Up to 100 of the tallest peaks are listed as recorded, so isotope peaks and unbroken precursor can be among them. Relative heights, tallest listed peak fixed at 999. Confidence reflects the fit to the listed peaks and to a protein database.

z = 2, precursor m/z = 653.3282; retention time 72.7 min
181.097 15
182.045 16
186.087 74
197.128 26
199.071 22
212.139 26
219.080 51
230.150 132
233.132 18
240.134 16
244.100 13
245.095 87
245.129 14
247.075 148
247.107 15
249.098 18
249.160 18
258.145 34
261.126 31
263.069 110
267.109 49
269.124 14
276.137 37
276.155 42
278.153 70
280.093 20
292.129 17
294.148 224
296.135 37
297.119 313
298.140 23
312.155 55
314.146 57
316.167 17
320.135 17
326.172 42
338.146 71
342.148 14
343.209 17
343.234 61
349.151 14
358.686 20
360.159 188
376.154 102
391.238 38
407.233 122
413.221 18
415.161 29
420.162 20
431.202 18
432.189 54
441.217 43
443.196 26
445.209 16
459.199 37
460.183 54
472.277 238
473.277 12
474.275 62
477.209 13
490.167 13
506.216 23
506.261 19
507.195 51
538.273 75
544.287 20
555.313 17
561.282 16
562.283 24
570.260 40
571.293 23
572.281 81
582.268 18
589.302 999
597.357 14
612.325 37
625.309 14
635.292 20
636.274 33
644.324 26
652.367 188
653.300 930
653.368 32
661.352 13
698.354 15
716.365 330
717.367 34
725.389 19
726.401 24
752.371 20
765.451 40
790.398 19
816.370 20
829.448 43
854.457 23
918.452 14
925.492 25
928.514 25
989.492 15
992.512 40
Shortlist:
1. QGQYIPM[Oxidation]PVEK 0.99
Mods: oxidation on M7
Precursor mass error: -1.2 ppm
Bond coverage: 7 of 10
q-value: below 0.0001
Protein match: ATP synthase subunit alpha (atpA, Q8KAW8)
Neutral mass: 1304.642 Da
Order not shown by the fragments: P6-M7, P8-V9, E10-K11
Peak assignments:
mz,ion
186.09,b2
197.13,int. PV
245.10,int. PM[Oxidation]
258.15,y2-18
276.16,y2
292.13,int. QY
296.14,b3-18
297.12,b3-17
314.15,b3
326.17,int. PVE
342.15,int. PM[Oxidation]P
349.15,int. GQY
358.69,y6^2
441.22,int. PM[Oxidation]PV
459.20,b4-18
460.18,b4-17
472.28,y4
473.28,y4+i
477.21,b4
555.31,y5-64
570.26,int. PM[Oxidation]PVE
572.28,b5-18
589.30,y10^2
644.32,precursor-18^2
652.37,y6-64
653.37,y6-64+i
698.35,y6-18
716.37,y6
717.37,y6+i
765.45,y7-64
816.37,b7-18
829.45,y7
928.51,y8-64
992.51,y8

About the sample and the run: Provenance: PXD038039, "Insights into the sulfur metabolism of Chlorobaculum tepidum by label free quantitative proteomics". Derived from Chlorobaculum tepidum TLS. Sample details: material: whole cell lysate; time: 40 hours post incubation. The proteins underwent trypsin digestion. MS/MS fragmentation: HCD.